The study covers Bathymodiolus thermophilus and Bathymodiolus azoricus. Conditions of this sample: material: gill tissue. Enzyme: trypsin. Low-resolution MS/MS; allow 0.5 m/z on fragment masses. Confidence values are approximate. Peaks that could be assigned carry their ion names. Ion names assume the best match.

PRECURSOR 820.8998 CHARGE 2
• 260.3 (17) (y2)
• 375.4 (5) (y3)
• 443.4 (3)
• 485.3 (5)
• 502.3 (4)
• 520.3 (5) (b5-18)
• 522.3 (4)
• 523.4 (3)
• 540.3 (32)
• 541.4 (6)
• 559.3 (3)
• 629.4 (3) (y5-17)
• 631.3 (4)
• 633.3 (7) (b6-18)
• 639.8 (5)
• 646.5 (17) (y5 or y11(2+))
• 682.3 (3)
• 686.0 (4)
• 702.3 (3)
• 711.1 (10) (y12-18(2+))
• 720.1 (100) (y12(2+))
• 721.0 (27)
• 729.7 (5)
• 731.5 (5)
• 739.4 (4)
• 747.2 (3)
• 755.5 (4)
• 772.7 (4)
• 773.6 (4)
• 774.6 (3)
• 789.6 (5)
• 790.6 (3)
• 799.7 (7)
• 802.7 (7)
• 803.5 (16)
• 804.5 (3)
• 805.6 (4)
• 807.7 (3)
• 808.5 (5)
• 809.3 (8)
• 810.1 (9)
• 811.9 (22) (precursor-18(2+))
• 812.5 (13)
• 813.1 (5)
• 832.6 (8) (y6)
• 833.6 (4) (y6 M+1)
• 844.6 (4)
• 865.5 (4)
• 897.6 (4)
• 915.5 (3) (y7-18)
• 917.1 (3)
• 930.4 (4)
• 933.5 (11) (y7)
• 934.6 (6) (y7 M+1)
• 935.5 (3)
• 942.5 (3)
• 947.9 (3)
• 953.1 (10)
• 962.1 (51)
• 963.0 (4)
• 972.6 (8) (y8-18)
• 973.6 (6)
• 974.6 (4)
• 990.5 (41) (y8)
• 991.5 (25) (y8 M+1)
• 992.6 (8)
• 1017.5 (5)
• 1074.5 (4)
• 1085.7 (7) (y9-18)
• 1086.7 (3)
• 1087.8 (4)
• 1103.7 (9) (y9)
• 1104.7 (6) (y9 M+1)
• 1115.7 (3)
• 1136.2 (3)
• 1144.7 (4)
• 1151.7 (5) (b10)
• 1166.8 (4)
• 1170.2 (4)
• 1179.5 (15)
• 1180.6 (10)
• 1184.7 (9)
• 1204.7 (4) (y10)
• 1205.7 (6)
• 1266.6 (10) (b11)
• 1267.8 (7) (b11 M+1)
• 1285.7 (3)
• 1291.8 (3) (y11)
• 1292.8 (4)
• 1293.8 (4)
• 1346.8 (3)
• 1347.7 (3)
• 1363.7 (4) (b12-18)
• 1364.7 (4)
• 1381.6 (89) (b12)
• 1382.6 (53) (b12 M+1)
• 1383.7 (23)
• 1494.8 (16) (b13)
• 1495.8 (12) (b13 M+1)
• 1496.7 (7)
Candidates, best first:
1. SDFSTIGTWRDDIK (confidence 99%)
Mods: none
Bond coverage: 11 of 13
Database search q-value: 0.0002
Observed mass: 1639.785 Da